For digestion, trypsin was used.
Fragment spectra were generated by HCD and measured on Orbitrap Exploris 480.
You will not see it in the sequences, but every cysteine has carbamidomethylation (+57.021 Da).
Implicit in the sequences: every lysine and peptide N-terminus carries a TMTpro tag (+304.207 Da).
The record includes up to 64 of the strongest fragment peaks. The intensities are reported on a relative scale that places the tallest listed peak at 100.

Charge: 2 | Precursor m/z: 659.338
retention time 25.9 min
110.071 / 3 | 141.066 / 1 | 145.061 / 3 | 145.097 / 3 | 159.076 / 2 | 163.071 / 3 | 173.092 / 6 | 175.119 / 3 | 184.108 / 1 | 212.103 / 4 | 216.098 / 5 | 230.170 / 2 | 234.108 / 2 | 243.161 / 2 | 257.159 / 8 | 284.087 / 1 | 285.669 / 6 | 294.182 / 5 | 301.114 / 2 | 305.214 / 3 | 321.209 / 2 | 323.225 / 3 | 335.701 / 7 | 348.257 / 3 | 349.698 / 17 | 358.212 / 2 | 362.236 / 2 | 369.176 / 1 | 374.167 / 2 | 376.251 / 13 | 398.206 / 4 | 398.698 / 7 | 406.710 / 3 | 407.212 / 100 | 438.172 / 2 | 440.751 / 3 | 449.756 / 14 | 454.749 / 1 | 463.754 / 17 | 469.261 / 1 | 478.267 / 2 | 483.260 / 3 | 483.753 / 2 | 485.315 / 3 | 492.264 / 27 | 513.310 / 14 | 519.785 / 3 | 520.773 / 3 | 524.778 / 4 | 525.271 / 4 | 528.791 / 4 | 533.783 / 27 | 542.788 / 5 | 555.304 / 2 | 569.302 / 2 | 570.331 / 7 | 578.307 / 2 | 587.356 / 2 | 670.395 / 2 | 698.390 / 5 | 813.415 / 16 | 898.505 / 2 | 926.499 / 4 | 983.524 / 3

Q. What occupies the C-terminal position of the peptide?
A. Serine, symbol S.

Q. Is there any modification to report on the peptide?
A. The answer is no.

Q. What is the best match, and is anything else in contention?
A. AHGQDLGTAGS
Reliability: secure
Lower-ranked matches: -

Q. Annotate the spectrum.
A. 110.071 = H immonium; 141.066 = int(GT-H2O); 145.061 = y2-H2O; 145.097 = int(TA-CO); 159.076 = int(GT); 163.071 = y2; 173.092 = int(TA); 216.098 = y3-H2O; 234.108 = y3; 301.114 = int(GQD); 305.214 = cleaved tag; 348.257 = a1; 374.167 = y5-H2O; 376.251 = b1; 398.206 = b5-H2O++; 398.698 = b5-NH3++; 407.212 = b5++; 438.172 = int(HGQD); 454.749 = b6-H2O++; 463.754 = b6++; 483.260 = b7-H2O++; 483.753 = b7-NH3++; 485.315 = a2; 492.264 = b7++; 513.310 = b2; 533.783 = b8-H2O++; 542.788 = b8++; 569.302 = b9-H2O++; 570.331 = b3; 578.307 = b9++; 670.395 = a4; 698.390 = b4; 813.415 = b5; 898.505 = a6; 926.499 = b6; 983.524 = b7

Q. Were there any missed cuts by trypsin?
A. Zero missed sites.

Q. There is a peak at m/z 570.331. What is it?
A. m/z 570.331 is due to b3, that is, the first 3 residues (AHG), charge 1+.

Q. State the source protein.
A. Collagen alpha-1(IV) chain (COL4A1, P02462), residues 1482 to 1492 (shared; other genes: 1).